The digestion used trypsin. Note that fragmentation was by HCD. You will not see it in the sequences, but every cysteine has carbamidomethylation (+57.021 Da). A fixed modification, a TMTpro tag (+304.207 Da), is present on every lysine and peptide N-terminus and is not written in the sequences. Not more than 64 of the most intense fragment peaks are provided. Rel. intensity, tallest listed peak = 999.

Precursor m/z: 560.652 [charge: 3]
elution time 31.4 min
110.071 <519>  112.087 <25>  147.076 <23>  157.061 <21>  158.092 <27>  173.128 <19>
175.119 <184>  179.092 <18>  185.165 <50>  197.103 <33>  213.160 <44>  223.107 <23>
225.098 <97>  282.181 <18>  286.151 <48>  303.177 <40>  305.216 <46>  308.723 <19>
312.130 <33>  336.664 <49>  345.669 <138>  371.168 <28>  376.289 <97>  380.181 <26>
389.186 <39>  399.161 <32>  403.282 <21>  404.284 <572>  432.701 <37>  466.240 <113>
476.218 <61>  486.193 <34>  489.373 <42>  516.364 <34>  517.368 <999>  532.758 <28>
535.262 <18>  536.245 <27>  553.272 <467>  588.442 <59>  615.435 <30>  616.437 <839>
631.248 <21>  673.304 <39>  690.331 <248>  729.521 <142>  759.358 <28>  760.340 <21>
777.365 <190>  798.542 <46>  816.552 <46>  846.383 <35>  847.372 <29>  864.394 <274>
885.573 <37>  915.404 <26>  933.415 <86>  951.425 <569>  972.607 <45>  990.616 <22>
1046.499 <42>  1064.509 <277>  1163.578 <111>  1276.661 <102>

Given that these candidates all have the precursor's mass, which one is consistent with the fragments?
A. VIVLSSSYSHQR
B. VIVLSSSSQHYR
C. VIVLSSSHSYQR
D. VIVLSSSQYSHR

C, which is VIVLSSSHSYQR.

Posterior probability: 99%
Annotated peaks:
110.071 → immonium H
112.087 → immonium R-NH3
158.092 → y1-NH3
175.119 → y1
185.165 → int. IV-CO
197.103 → int. SH-CO
213.160 → int. IV
225.098 → int. SH
286.151 → y2-NH3
303.177 → y2
305.216 → intact tag
312.130 → int. SSH
336.664 → y5-H2O 2+
345.669 → y5 2+
376.289 → a1
380.181 → y6-H2O 2+
389.186 → y6 2+
399.161 → int. SSSH
404.284 → b1
432.701 → y7 2+
466.240 → y3
476.218 → y8 2+
489.373 → a2
517.368 → b2
532.758 → y9 2+
535.262 → y4-H2O
536.245 → y4-NH3
553.272 → y4
588.442 → a3
616.437 → b3
673.304 → y5-NH3
690.331 → y5
729.521 → b4
759.358 → y6-H2O
760.340 → y6-NH3
777.365 → y6
798.542 → b5-H2O
816.552 → b5
846.383 → y7-H2O
847.372 → y7-NH3
864.394 → y7
885.573 → b6-H2O
933.415 → y8-H2O
951.425 → y8
972.607 → b7-H2O
990.616 → b7
1046.499 → y9-H2O
1064.509 → y9
1163.578 → y10
1276.661 → y11